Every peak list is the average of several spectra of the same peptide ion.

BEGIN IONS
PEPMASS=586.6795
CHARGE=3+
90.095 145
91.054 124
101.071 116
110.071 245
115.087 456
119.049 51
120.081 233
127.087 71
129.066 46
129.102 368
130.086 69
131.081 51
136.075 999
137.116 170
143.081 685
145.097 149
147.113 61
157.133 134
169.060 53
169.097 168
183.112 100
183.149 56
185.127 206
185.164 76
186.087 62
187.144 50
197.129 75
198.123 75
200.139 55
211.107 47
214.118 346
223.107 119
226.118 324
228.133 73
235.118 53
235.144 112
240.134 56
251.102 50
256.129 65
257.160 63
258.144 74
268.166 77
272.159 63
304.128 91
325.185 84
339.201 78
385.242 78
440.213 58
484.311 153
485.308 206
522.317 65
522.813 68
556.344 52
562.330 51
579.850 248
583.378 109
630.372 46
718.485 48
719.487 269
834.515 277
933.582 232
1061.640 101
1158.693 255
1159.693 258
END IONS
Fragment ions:
y1 +R[Label:13C(6)15N(4)]	185.13
y2 +S	272.16
y3 +L	385.24
y4 +V	484.31
y5 +V	583.38
y6 +K[Label:13C(6)15N(2)]	719.49
y7 +D	834.52
y8 +V	933.58
y9 +Q	1061.64
y10 +P	1158.69
y10(2+)	579.85
y11(2+) +T	630.37
b2 +AA	143.08
b3 +A	214.12
y9-18(2+)	522.32
y9-17(2+)	522.81
a2	115.09
PQV internal	325.19
PQVD internal	440.21
immonium Q	101.07
y10 iso1	1159.69
Sequence: AAALTATPQVDK[Label:13C(6)15N(2)]VVLSR[Label:13C(6)15N(4)]
Conf.: 0.99
Could also be: none found
Formula: C64[13C]12H134N16[15N]6O24
Calculated mass: 1757.0166 Da
Matched intensity: 44%
Bond coverage: 13 of 16
Species: Escherichia coli

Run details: The sample material stems from Escherichia coli. Fragmentation was carried out by HCD.